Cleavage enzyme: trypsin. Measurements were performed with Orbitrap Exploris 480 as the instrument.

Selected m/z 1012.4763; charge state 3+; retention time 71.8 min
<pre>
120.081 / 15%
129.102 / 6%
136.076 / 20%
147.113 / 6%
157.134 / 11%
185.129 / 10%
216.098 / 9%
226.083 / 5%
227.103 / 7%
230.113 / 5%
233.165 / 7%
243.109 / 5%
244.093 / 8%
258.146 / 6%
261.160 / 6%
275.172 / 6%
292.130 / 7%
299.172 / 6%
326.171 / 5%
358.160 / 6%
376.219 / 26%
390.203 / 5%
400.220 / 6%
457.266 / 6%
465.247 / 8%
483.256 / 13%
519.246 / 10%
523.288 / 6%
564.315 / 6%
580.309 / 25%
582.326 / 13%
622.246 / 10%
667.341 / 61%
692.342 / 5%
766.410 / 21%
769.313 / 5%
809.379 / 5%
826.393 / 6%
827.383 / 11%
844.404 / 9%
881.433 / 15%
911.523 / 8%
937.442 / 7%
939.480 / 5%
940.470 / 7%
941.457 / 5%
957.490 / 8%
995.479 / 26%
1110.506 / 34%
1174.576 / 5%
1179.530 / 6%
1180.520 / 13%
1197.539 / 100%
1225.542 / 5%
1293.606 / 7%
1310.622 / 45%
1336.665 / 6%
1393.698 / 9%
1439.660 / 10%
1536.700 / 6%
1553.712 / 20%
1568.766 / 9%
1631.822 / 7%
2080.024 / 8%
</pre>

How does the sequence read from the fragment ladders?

Neutral precursor mass: 3034.407 Da, from m/z 1012.4763 at charge 3+.

The y series goes from the C-terminus, and its starting value is water plus a proton (19.018):
y1 147.113: +128.095 = K
y2 275.172: +128.059 = Q
y3 376.219: +101.047 = T
y4 523.288: +147.069 = F
y5 580.309: +57.021 = G
y6 667.341: +87.032 = S
y7 766.410: +99.069 = V
y8 881.433: +115.023 = D
y9 995.479: +114.046 = N
y10 1110.506: +115.027 = D
y11 1197.539: +87.033 = S
y12 1310.622: +113.083 = L/I
y13 1439.660: +129.038 = E
y14 1553.712: +114.052 = N
Step from the last y ion to MH+: 1481.70 = a gap (residues unknown)

Start at 1.007 (a proton) and follow the b series from the N-terminus:
b2 185.129: +184.122 = a gap that may be A + L/I (this step gives no order)
b3 299.172: +114.043 = N
b4 400.220: +101.048 = T
b ion 844.404: +444.184 = a gap (residues unknown)
b ion 957.490: +113.086 = L/I

The complement of y 1553.712 lies 525.22 from b 957.490: a gap (residues unknown)

So far the sequence reads [184.122]NT[444.184]L[525.22]NELSDNDVSGFTQK, with masses in place of the unread parts. I and L are not distinguished.

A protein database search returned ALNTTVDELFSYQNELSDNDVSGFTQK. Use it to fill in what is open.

The gap of 184.122 is AL, calculated 184.121.
The gap of 444.184 is TVDE, calculated 444.186.
The gap of 525.22 is FSYQ, calculated 525.222.
Calculated mass 3034.404 Da; observed 3034.407 Da.

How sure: firm
Ion assignments:
120.081  F immonium
129.102  y1-H2O
136.076  Y immonium
147.113  y1
157.134  a2
185.129  b2
216.098  int. NT
226.083  int. NE-H2O
230.113  int. TQ
233.165  int. LF-CO
243.109  int. QN
244.093  int. NE
258.146  y2-NH3
261.160  int. LF
275.172  y2
292.130  int. YQ
299.172  b3
358.160  int. DEL
376.219  y3
390.203  int. ELF
400.220  b4
483.256  b5-H2O
523.288  y4
580.309  y5
582.326  b6-H2O
667.341  y6
766.410  y7
826.393  b8-H2O
827.383  b8-NH3
844.404  b8
881.433  y8
939.480  b9-H2O
940.470  b9-NH3
957.490  b9
995.479  y9
1110.506  y10
1179.530  y11-H2O
1180.520  y11-NH3
1197.539  y11
1293.606  y12-NH3
1310.622  y12
1439.660  y13
1553.712  y14